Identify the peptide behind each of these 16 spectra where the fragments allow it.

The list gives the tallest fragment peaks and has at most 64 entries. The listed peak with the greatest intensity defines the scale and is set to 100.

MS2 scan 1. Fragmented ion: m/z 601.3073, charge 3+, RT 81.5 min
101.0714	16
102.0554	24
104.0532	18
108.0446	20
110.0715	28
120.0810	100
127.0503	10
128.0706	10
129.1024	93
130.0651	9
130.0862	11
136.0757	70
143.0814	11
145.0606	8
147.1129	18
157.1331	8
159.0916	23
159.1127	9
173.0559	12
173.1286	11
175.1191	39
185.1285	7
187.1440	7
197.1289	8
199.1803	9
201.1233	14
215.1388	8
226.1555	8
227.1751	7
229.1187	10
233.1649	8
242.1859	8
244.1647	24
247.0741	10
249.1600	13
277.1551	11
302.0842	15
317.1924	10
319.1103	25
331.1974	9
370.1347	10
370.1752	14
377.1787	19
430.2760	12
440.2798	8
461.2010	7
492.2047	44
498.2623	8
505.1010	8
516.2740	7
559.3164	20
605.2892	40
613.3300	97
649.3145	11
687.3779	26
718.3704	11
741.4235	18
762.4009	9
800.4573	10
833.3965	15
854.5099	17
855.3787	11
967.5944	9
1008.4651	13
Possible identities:
1. MPFHENVFLQEIAAR (prob. 0.95)
Modifications: none | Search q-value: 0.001 | Species: Drosophila melanogaster | Neutral mass: 1800.900 Da
Peak labels: Q immonium = 101.0714; E immonium = 102.0554; M immonium = 104.0532; H immonium = 110.0715; F immonium = 120.0810; y1 = 175.1191; y3 = 317.1924; y4 = 430.2760; y5 = 559.3164; y6 = 687.3779; y7 = 800.4573; b7 = 855.3787

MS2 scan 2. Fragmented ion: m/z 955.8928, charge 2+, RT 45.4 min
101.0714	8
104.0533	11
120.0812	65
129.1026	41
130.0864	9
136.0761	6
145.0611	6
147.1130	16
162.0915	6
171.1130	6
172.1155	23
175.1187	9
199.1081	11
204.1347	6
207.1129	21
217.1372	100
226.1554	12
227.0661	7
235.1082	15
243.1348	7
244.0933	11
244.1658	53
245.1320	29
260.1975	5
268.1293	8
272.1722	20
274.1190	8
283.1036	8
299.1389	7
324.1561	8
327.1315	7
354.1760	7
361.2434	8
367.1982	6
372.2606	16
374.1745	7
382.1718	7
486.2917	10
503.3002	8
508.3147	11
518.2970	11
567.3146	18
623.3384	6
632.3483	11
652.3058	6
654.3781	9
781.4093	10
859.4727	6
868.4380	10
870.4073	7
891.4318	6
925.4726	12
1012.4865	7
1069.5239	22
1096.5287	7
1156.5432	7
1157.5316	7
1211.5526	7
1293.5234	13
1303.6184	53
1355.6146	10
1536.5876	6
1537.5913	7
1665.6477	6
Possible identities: none found
Neutral mass: 1909.771 Da

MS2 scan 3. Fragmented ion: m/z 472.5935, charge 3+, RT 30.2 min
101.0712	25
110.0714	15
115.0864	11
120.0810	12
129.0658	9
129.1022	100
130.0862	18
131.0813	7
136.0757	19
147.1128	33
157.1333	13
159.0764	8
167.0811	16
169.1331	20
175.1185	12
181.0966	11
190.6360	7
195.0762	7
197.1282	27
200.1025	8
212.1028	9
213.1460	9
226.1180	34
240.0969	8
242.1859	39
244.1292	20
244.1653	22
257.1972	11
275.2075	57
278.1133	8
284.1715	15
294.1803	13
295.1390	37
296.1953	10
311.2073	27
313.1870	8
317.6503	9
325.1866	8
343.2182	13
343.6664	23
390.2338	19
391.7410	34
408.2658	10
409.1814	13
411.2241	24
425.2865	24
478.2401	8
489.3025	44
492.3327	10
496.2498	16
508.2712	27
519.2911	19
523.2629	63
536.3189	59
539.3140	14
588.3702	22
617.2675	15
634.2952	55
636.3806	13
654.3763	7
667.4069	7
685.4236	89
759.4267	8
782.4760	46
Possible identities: unidentified
Neutral mass: 1414.759 Da

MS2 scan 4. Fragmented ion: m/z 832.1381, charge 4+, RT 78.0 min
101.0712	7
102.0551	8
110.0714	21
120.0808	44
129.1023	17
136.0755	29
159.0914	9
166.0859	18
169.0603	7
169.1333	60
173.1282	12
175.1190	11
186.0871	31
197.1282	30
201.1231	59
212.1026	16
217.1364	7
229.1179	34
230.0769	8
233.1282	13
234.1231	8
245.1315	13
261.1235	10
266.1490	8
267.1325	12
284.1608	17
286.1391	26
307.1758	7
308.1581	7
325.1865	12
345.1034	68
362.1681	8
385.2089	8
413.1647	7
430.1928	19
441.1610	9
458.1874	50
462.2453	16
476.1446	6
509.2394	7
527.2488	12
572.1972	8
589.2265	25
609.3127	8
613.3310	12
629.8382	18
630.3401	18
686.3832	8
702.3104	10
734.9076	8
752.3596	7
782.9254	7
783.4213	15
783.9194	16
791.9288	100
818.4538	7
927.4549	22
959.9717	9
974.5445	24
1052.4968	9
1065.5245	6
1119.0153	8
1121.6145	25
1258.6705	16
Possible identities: unknown
Neutral mass: 3324.523 Da

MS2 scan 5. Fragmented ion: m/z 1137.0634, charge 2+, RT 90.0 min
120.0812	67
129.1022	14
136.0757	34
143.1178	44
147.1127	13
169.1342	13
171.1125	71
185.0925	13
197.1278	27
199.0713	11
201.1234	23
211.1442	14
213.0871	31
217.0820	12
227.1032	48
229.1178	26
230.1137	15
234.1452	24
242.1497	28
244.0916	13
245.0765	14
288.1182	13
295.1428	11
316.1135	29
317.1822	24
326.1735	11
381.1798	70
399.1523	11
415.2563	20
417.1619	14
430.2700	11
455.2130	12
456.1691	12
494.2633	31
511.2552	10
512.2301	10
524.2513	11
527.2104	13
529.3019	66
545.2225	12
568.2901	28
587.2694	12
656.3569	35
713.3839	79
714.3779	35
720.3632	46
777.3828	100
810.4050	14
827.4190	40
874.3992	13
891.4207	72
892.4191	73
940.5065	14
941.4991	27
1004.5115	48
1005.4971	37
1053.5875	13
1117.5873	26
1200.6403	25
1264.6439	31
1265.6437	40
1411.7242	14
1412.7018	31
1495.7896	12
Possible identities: no reliable match
Neutral mass: 2272.112 Da

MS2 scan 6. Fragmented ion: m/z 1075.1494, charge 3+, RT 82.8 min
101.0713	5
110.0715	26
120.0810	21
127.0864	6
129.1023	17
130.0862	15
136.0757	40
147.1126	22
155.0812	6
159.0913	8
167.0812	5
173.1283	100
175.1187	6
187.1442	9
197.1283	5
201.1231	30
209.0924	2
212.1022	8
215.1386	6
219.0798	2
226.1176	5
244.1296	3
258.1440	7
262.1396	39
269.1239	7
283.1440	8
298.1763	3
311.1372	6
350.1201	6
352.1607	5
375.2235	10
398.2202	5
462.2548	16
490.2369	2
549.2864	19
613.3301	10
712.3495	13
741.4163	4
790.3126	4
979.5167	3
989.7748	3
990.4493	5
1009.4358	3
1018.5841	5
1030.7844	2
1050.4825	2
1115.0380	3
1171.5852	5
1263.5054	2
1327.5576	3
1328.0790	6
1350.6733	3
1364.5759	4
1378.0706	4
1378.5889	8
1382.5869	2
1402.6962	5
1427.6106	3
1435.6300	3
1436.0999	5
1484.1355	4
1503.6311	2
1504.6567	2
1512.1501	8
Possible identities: unidentified
Neutral mass: 3222.426 Da

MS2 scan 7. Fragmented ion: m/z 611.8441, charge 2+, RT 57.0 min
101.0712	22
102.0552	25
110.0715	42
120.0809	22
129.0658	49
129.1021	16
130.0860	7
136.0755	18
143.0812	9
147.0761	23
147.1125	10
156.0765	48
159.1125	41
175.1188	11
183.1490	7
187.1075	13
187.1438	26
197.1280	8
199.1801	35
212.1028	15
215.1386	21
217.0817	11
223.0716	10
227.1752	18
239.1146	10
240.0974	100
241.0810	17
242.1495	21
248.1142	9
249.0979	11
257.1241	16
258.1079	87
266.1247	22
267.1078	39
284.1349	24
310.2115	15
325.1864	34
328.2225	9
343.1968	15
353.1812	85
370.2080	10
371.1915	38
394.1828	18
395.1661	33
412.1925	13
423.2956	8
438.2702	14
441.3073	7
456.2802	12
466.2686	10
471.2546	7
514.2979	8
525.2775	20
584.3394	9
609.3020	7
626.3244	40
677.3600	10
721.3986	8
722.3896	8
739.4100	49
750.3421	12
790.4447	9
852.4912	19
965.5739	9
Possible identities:
1. AAVEIAAQPAPGK (prob. 0.65)
2. other (prob. 0.35)
Neutral mass: 1221.674 Da
Peak labels: Q immonium = 101.0712; E immonium = 102.0552; y1-H2O = 129.1021; y1-NH3 = 130.0860; b2 = 143.0812; y1 = 147.1125; y2-NH3 = 187.1075; b3 = 242.1495; a4 = 343.1968; b4-H2O = 353.1812; y8^2 = 370.2080; b4 = 371.1915; b5-H2O = 466.2686; y8 = 739.4100; y9 = 852.4912

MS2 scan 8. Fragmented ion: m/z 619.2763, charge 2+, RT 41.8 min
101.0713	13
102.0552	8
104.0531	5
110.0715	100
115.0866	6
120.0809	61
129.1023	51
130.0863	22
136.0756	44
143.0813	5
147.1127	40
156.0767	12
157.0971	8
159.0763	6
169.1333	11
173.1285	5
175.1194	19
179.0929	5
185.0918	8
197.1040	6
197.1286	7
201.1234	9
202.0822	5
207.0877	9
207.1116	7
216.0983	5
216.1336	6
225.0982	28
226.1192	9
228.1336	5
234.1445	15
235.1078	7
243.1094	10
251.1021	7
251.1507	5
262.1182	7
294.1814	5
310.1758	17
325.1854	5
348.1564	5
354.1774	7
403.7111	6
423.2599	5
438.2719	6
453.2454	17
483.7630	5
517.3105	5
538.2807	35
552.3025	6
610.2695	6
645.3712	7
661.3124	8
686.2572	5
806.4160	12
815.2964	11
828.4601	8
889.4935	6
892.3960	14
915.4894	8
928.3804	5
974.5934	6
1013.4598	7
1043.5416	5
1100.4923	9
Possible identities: no confident match
Neutral mass: 1236.538 Da

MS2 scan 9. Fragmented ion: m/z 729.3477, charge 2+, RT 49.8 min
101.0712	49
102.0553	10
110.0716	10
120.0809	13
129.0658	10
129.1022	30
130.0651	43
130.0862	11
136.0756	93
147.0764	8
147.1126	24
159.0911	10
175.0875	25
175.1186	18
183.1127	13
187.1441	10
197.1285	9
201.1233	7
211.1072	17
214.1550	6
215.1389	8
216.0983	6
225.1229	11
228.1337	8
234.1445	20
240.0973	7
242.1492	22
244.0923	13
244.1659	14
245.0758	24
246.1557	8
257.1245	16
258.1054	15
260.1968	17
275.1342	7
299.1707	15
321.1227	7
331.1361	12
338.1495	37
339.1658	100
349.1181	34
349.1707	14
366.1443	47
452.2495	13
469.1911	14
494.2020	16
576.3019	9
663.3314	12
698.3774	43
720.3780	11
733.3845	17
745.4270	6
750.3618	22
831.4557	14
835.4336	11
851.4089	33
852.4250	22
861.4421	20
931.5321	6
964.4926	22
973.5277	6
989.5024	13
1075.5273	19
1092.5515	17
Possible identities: none found
Neutral mass: 1456.681 Da

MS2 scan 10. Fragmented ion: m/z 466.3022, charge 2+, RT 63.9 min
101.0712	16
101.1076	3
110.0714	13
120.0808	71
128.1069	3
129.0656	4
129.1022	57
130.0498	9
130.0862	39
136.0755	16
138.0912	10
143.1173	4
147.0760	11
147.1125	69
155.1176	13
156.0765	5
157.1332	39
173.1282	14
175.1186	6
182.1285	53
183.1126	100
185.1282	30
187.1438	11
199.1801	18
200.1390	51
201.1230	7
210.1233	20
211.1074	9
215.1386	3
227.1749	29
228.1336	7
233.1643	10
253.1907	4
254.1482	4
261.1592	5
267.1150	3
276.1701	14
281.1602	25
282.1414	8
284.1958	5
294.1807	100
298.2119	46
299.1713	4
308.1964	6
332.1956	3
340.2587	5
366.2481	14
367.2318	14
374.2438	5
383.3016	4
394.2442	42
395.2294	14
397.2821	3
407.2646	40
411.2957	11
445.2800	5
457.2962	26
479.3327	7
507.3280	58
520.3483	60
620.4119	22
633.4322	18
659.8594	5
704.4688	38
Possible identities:
1. LLLFAINK (prob. 0.75)
2. other (prob. 0.25)
Neutral mass: 930.590 Da
Peak labels: K immonium = 101.1076; F immonium = 120.0808; y1-H2O = 129.1022; y1-NH3 = 130.0862; y1 = 147.1125; a2 = 199.1801; b2 = 227.1749; y2 = 261.1592; b3 = 340.2587; y3 = 374.2438; y4 = 445.2800; precursor-H2O^2 = 457.2962

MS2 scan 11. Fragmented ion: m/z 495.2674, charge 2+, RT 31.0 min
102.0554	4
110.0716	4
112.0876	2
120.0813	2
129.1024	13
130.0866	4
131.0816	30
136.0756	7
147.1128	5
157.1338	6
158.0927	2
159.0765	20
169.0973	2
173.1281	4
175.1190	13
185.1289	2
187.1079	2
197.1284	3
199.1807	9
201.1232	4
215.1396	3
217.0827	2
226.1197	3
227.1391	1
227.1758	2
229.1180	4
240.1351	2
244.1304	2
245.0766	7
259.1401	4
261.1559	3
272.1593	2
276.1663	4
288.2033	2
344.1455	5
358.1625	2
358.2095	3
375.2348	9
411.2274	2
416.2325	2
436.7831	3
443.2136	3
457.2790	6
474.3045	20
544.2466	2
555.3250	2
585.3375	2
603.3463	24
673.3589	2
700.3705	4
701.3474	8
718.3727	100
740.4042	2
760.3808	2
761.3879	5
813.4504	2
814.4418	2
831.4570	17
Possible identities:
1. SLADEVLSR (prob. 0.95)
Modifications: none | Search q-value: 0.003 | Neutral mass: 988.520 Da
Peak labels: E immonium = 102.0554; R-NH3 immonium = 112.0876; int LA-CO = 157.1338; y1-NH3 = 158.0927; a2 = 173.1281; y1 = 175.1190; int LA = 185.1289; b2 = 201.1232; int DE-CO = 217.0827; int EV = 229.1180; int DE = 245.0766; b3 = 272.1593; int DEV = 344.1455; y3-NH3 = 358.2095; y3 = 375.2348; y4-NH3 = 457.2790; y4 = 474.3045; y5-H2O = 585.3375; y5 = 603.3463; y6-NH3 = 701.3474; y6 = 718.3727

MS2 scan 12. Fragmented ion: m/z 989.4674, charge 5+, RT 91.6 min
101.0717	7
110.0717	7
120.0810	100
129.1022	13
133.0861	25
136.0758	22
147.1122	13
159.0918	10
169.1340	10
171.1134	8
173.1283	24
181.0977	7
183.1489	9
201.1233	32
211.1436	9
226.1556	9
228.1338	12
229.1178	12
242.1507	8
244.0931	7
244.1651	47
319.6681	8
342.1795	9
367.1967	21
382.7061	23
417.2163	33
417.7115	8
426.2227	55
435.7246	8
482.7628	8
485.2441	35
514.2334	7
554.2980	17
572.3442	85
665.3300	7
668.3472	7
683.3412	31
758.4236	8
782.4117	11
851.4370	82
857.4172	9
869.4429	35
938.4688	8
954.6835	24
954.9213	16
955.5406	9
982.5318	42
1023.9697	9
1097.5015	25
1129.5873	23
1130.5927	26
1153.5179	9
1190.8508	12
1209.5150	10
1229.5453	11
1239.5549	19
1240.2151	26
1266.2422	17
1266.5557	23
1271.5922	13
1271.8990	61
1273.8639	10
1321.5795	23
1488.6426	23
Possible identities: not identified
Neutral mass: 4942.301 Da

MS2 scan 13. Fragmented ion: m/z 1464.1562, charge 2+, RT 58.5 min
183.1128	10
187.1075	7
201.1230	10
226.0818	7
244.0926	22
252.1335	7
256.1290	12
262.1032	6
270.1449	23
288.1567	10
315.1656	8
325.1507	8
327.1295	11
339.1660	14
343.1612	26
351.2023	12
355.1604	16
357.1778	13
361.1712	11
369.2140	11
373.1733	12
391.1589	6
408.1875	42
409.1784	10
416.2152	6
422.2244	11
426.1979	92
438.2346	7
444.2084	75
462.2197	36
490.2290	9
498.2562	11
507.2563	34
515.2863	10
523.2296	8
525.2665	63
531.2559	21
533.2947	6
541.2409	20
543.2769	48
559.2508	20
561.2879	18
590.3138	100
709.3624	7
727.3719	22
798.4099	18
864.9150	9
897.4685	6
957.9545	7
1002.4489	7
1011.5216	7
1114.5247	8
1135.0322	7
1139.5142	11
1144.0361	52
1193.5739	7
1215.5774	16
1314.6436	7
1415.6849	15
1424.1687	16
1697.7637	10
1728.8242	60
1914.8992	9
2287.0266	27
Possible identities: no reliable match
Neutral mass: 2926.298 Da

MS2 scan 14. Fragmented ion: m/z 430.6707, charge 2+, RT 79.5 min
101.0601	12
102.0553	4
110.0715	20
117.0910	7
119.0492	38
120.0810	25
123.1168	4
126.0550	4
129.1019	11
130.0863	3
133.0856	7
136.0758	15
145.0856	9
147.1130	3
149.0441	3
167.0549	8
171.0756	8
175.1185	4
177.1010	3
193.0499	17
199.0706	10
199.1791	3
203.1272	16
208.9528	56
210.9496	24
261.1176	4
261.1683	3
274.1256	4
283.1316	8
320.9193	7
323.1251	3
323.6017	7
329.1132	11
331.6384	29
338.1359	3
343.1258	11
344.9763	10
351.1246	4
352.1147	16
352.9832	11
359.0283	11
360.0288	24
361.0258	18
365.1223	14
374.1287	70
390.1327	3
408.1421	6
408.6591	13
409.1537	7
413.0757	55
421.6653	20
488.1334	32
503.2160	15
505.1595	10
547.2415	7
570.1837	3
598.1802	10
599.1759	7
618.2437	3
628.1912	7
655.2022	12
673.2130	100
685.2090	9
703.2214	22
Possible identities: none found
Neutral mass: 859.327 Da

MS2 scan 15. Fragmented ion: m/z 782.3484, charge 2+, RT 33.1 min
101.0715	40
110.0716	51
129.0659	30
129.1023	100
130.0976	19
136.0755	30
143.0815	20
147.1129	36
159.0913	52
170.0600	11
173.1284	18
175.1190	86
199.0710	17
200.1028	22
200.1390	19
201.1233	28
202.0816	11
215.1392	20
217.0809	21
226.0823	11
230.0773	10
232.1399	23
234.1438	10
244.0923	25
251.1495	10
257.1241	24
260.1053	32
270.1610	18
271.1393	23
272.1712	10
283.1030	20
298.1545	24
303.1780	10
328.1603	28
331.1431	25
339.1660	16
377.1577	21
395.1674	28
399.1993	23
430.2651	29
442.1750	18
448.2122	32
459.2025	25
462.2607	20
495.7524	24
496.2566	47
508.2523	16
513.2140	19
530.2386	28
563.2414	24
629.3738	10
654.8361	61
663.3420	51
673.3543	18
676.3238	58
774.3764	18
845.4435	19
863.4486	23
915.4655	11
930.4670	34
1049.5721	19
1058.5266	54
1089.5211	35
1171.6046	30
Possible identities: no peptide assigned
Neutral mass: 1562.682 Da

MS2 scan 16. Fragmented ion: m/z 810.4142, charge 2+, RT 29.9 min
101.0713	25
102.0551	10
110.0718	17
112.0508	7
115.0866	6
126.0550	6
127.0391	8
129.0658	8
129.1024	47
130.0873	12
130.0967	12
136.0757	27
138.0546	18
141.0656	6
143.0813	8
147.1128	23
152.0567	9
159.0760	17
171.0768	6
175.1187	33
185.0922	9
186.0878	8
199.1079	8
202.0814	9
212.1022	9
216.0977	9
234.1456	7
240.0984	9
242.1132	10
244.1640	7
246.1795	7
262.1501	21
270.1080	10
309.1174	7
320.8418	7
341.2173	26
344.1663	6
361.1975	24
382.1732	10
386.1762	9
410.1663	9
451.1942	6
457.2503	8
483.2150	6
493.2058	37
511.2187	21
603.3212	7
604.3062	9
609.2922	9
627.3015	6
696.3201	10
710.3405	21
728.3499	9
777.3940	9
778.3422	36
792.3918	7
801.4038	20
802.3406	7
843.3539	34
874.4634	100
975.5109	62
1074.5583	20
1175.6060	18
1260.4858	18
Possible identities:
1. QGTGTTVTPGGSAATSVK (prob. 0.90)
Modifications: none | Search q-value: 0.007 | Neutral mass: 1618.814 Da
Peak labels: a1 = 101.0713; y1-H2O = 129.1024; y1-NH3 = 130.0873; y1 = 147.1128; b2 = 186.0878; int GGS = 202.0814; int PGG = 212.1022; int GTG = 216.0977; y2 = 246.1795; b3-NH3 = 270.1080; b7-H2O = 627.3015; b8-H2O = 728.3499; precursor-H2O^2 = 801.4038; y10 = 874.4634; y11 = 975.5109

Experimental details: The sample was sourced from Drosophila melanogaster. Proteins were subjected to digestion with trypsin. Run on Q Exactive, fragmented with HCD.